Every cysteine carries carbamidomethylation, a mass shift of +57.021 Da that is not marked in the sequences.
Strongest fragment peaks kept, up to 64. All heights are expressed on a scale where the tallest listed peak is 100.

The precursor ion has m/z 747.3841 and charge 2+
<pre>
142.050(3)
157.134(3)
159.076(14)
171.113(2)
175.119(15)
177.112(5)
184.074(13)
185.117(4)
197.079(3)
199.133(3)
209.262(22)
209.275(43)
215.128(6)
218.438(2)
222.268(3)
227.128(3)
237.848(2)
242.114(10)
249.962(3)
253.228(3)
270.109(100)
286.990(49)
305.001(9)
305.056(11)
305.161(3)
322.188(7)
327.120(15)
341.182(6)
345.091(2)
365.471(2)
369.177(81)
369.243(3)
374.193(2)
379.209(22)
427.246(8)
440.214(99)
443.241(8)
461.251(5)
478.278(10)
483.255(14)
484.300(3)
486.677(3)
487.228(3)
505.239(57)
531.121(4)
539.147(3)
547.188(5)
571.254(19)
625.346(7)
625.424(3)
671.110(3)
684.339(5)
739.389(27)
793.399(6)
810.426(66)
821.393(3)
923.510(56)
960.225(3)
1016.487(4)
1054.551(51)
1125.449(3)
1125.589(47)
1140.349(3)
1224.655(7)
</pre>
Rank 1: AAQ(-17.03)VAM(+15.99)IANFVGFR, probability 0.70 / something else, probability 0.30
Fragment assignments: y1 at 175.119; y2 at 322.188; y3 at 379.209; y4 at 478.278; y5 at 625.346; y6 at 739.389; y7 at 810.426; y8 at 923.510; b6 at 571.254; b7 at 684.339; b10 at 1016.487; y2-NH3 at 305.161; y4-NH3 at 461.251; y7-NH3 at 793.399

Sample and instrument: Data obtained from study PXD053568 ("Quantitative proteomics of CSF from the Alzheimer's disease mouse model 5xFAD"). Species sampled: Mus musculus. Sample conditions: material: cerebrospinal fluid. The proteins had been digested by trypsin. Setup: Q Exactive HF, HCD.